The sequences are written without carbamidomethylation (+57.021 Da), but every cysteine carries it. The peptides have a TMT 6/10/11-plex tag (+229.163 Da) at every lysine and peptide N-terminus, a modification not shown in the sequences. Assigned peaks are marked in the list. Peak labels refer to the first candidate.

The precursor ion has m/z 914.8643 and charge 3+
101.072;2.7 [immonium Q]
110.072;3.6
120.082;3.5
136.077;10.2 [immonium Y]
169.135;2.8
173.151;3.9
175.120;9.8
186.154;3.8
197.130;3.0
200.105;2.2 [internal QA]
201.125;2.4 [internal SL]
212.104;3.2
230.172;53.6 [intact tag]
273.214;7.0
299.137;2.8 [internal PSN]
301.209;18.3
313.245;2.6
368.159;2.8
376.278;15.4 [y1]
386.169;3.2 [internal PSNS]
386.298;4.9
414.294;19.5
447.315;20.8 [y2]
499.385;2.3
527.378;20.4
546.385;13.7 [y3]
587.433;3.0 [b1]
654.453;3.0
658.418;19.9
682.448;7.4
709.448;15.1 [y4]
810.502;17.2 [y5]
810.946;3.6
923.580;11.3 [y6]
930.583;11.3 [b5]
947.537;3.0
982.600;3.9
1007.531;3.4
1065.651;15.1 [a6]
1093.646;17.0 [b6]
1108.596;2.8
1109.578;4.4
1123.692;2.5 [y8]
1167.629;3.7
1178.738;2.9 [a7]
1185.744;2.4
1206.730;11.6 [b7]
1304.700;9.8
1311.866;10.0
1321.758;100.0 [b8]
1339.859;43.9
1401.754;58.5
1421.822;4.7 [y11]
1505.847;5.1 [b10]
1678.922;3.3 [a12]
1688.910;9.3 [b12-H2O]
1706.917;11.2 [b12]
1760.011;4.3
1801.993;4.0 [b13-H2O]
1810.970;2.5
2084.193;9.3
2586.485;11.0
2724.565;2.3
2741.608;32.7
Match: KQAGSYIDPSNSLLTYVAK (99%)
Calculated mass: 2741.5572 Da
Mass error: +5.0 ppm
Intensity explained: 51%
Cleavages seen: 14 of 18
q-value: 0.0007
Neutral mass: 2741.571 Da

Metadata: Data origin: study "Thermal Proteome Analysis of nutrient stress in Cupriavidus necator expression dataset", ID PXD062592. The sample was prepared from Cupriavidus necator H16. Sample details: strain: H16; material: cells. Enzyme used for proteolysis: trypsin. Data acquired on Q Exactive. Fragment peaks have been charge-reduced to 1+ wherever their charge could be determined.